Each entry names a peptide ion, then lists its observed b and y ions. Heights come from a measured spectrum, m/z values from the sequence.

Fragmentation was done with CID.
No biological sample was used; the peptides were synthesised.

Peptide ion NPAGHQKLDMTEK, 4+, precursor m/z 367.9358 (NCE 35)
340.162 ... 100 = b4
452.231 ... 80 = y12+++
321.167 ... 61 = b9+++
377.203 ... 36 = y3
481.246 ... 33 = b9++
508.244 ... 24 = y4
283.140 ... 15 = b3
254.625 ... 12 = y4++
276.155 ... 6 = y2
441.543 ... 6 = b12+++
546.766 ... 6 = b10++
147.113 ... 5 = y1
398.529 ... 5 = b11+++
623.271 ... 4 = y5
245.130 ... 3 = b7+++
189.105 ... 2 = y3++
312.139 ... 2 = y5++
432.728 ... 2 = y7++
597.290 ... 2 = b11++
605.279 ... 2 = b6
331.508 ... 1 = y8+++
396.201 ... 1 = y10+++
419.880 ... 1 = y11+++
593.798 ... 1 = y10++

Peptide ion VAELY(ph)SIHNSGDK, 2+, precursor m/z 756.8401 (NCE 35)
657.295 ... 100 = y6
1100.441 ... 80 = y9
707.306 ... 79 = y12++
857.411 ... 74 = y8
607.266 ... 67 = y10++
520.236 ... 58 = y5
671.787 ... 54 = y11++
993.444 ... 44 = b8
656.269 ... 40 = b5
1366.568 ... 33 = b12
1213.525 ... 27 = y10
406.193 ... 22 = y4
770.379 ... 21 = y7
683.787 ... 19 = b12++
1107.487 ... 19 = b9
300.155 ... 18 = b3
319.161 ... 12 = y3
385.693 ... 11 = y7++
550.724 ... 11 = y9++
856.385 ... 11 = b7
413.239 ... 10 = b4
1251.541 ... 10 = b11
597.763 ... 9 = b10++
497.226 ... 8 = b8++
626.274 ... 7 = b11++
262.140 ... 6 = y2
1194.519 ... 6 = b10
329.151 ... 4 = y6++
429.209 ... 4 = y8++
554.247 ... 4 = b9++
1342.568 ... 4 = y11
743.301 ... 2 = b6

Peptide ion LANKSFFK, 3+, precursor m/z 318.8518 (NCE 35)
421.232 ... 100 = y7++
385.713 ... 53 = y6++
404.721 ... 16 = b7++
185.128 ... 13 = b2
147.113 ... 4 = y1
264.644 ... 4 = y4++
294.181 ... 4 = y2
441.250 ... 3 = y3
528.282 ... 3 = y4
427.266 ... 2 = b4
214.137 ... 1 = b4++
257.653 ... 1 = b5++
299.171 ... 1 = b3

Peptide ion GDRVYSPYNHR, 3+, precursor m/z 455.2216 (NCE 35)
343.672 ... 100 = y5++
426.221 ... 57 = y3
678.321 ... 51 = b6
686.337 ... 38 = y5
388.190 ... 37 = b7++
589.284 ... 32 = y4
387.188 ... 18 = y6++
591.289 ... 17 = b5
312.178 ... 10 = y2
469.722 ... 10 = b8++
428.225 ... 8 = b4
175.119 ... 6 = y1
339.664 ... 6 = b6++
595.273 ... 5 = b10++
773.369 ... 5 = y6
596.305 ... 4 = y9++
213.614 ... 3 = y3++
329.157 ... 3 = b3
518.254 ... 3 = y8++
295.146 ... 2 = y4++
296.148 ... 2 = b5++
526.743 ... 2 = b9++
938.437 ... 2 = b8
468.720 ... 1 = y7++

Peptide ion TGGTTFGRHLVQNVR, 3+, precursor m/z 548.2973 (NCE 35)
742.908 ... 100 = y13++
663.873 ... 94 = y11++
514.767 ... 87 = b10++
613.349 ... 74 = y10++
771.418 ... 63 = y14++
539.815 ... 61 = y9++
516.289 ... 54 = y4
615.357 ... 45 = y5
714.397 ... 38 = y12++
564.301 ... 24 = b11++
458.225 ... 22 = b9++
734.886 ... 15 = b14++
728.441 ... 12 = y6
511.304 ... 8 = y8++
628.331 ... 7 = b12++
915.443 ... 7 = b9
216.098 ... 6 = b3
364.724 ... 6 = y6++
388.230 ... 6 = y3
685.352 ... 4 = b13++
159.076 ... 3 = b2
317.146 ... 3 = b4
433.254 ... 3 = y7++
258.648 ... 2 = y4++
418.193 ... 2 = b5
565.262 ... 2 = b6
778.384 ... 2 = b8
865.500 ... 2 = y7
175.119 ... 1 = y1
622.283 ... 1 = b7

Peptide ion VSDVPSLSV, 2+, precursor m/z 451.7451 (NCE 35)
502.287 ... 100 = y5
401.203 ... 70 = b4
785.404 ... 17 = b8
698.372 ... 14 = b7
205.118 ... 9 = y2
405.234 ... 7 = y4
302.135 ... 3 = b3
498.256 ... 3 = b5
187.108 ... 2 = b2
318.202 ... 2 = y3
585.288 ... 2 = b6
601.356 ... 1 = y6
716.383 ... 1 = y7

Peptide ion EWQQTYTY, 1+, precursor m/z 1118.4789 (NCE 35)
836.357 ... 100 = b6
937.405 ... 74 = b7
673.294 ... 35 = b5
675.298 ... 14 = y5
803.357 ... 14 = y6
572.246 ... 10 = b4
444.188 ... 5 = b3
989.436 ... 2 = y7

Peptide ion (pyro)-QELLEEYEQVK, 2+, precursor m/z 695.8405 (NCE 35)
924.431 ... 100 = y7
666.346 ... 89 = y5
795.388 ... 86 = y6
467.250 ... 54 = b4
596.293 ... 42 = b5
1244.568 ... 41 = b10
725.335 ... 32 = b6
503.282 ... 31 = y4
354.166 ... 25 = b3
888.399 ... 20 = b7
575.803 ... 19 = y9++
1017.441 ... 13 = b8
1037.515 ... 11 = y8
374.240 ... 10 = y3
519.261 ... 8 = y8++
246.181 ... 5 = y2
1145.500 ... 5 = b9
640.324 ... 4 = y10++
241.082 ... 2 = b2
462.719 ... 1 = y7++

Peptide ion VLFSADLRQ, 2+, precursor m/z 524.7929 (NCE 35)
836.426 ... 100 = y7
418.717 ... 61 = y7++
689.358 ... 41 = y6
213.160 ... 35 = b2
902.509 ... 30 = b8
602.326 ... 25 = y5
518.297 ... 22 = b5
531.289 ... 22 = y4
416.262 ... 18 = y3
451.758 ... 15 = b8++
360.228 ... 14 = b3
447.260 ... 13 = b4
303.178 ... 11 = y2
475.259 ... 11 = y8++
633.324 ... 8 = b6
746.408 ... 5 = b7
345.182 ... 2 = y6++
949.510 ... 2 = y8
266.148 ... 1 = y4++

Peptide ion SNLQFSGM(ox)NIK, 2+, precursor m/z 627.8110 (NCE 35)
812.397 ... 100 = y7
665.329 ... 65 = y6
940.456 ... 44 = y8
527.273 ... 42 = y9++
578.297 ... 31 = y5
590.293 ... 25 = b5
315.166 ... 21 = b3
1108.509 ... 16 = b10
443.225 ... 15 = b4
202.082 ... 14 = b2
1053.540 ... 11 = y9
677.325 ... 9 = b6
374.240 ... 6 = y3
470.731 ... 5 = y8++
521.275 ... 4 = y4
881.382 ... 3 = b8
260.197 ... 2 = y2
584.295 ... 2 = y10++
995.425 ... 2 = b9
734.347 ... 1 = b7

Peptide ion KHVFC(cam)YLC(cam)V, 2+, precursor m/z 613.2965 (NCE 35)
554.757 ... 100 = b8++
948.476 ... 43 = b7
278.117 ... 18 = y2
861.363 ... 16 = y6
512.298 ... 11 = b4
365.230 ... 10 = b3
672.329 ... 9 = b5
835.392 ... 9 = b6
714.295 ... 8 = y5
474.742 ... 7 = b7++
391.201 ... 4 = y3
266.161 ... 3 = b2
960.432 ... 3 = y7
1108.507 ... 2 = b8

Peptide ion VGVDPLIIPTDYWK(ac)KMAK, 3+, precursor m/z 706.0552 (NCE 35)
873.487 ... 100 = y14++
931.000 ... 50 = y15++
1009.045 ... 24 = y17++
980.534 ... 15 = y16++
371.193 ... 10 = b4
655.334 ... 7 = y10++
768.418 ... 7 = y12++
694.413 ... 4 = b7
824.960 ... 4 = y13++
1309.661 ... 3 = y10
256.166 ... 2 = b3
498.770 ... 1 = y7++
581.329 ... 1 = b6
711.876 ... 1 = y11++
807.497 ... 1 = b8

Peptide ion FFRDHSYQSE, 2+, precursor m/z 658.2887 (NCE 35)
541.246 ... 100 = b8++
584.755 ... 48 = y9++
703.331 ... 23 = b5
953.426 ... 22 = b7
790.363 ... 15 = b6
477.217 ... 9 = b7++
566.272 ... 8 = b4
613.246 ... 8 = y5
750.305 ... 7 = y6
363.151 ... 6 = y3
1081.485 ... 6 = b8
865.332 ... 5 = y7
235.092 ... 4 = y2
526.214 ... 4 = y4
451.245 ... 3 = b3
511.220 ... 3 = y8++
395.685 ... 2 = b6++
1021.433 ... 2 = y8